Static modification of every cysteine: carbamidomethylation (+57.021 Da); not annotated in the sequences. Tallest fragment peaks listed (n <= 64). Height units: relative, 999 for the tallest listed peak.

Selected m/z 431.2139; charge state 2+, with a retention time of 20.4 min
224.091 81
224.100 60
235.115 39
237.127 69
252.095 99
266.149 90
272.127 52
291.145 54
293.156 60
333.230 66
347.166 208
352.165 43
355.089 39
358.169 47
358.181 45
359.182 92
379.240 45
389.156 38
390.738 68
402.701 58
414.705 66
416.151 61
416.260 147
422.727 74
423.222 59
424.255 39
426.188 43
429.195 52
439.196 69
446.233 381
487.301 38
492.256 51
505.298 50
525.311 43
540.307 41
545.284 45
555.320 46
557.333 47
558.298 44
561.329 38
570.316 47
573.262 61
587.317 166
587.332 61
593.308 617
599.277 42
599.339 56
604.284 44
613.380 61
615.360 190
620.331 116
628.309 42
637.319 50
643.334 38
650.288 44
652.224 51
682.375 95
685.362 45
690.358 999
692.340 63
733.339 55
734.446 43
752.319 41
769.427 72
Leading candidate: GNPFVGDR, 0.99
Mods: none
Calculated monoisotopic mass: 860.4141 Da
Explained intensity: 40%
Backbone bonds with an ion: 5 of 7
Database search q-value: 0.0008
Fragment annotation:
mz,ion
690.358,y6
593.308,y5
446.233,y4
347.166,y3
252.095,b3-NH3
402.701,y7++

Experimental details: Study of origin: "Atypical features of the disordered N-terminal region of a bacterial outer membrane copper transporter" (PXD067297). This sample is of Caulobacter vibrioides NA1000 origin. Conditions of this sample: strain: NA1000; medium: PYE. The proteins underwent trypsin digestion. Measured on timsTOF Pro.